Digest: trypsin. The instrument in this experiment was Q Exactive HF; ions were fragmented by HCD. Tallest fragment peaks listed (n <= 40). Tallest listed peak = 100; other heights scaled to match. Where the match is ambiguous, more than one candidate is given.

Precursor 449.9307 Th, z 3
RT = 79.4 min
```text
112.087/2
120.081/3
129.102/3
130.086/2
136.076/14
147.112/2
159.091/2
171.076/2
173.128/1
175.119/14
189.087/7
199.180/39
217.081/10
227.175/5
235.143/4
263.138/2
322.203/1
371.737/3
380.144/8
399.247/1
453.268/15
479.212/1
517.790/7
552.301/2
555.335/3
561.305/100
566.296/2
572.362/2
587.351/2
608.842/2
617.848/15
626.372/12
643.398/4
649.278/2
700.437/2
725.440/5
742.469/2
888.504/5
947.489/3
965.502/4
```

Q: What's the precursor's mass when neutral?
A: 1346.770 Da, the result of (m/z minus 1.00728) times 3.

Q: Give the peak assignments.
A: 175.119 = y1+ +R, 572.362 = y4+ +QLR, 643.398 = y5+ +A, 322.203 = y5++, 742.469 = y6+ +V, 371.737 = y6++, 453.268 = y7++ +Y, 517.790 = y8++ +E, 561.305 = y9++ +S, 617.848 = y10++ +I, 227.175 = b2+ +LI, 555.335 = y4-NH3+, 626.372 = y5-NH3+, 725.440 = y6-NH3+, 888.504 = y7-NH3+, 552.301 = y9-H2O++, 608.842 = y10-H2O++, 199.180 = a2+, 189.087 = int(SE-CO), 217.081 = int(SE), 235.143 = int(YV-CO), 263.138 = int(YV), 380.144 = int(SEY), 479.212 = int(SEYV), 112.087 = imm. R-NH3, 136.076 = imm. Y

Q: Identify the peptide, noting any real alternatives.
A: LISEYVAQLRR [99%]

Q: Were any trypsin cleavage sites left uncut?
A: 1, located after R10.

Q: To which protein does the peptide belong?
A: Ferritin-4, chloroplastic (FER4, Q9S756, Arabidopsis thaliana), residues 232 to 242 (other genes whose proteins hold it: 2).